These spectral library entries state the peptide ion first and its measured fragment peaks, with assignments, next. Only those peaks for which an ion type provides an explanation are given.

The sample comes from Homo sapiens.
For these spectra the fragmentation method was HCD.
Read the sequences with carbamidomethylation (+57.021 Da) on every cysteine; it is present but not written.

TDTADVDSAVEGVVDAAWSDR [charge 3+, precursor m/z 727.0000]
159.091 100 imm(W)
175.118 74 y1
187.071 14 int. AD
215.102 11 int. DV
217.081 16 b2
240.133 16 int. SAV-H2O
258.144 12 int. SAV
286.139 11 int. ADV
288.119 12 int. DTA
377.177 17 y3
486.184 12 b5-H2O
563.256 52 y4
603.259 12 b6
634.289 57 y5
705.330 82 y6
820.354 74 y7
858.345 16 b9-H2O
876.363 30 b9
919.423 68 y8
1075.519 13 y10
Reliability: near certain, 98%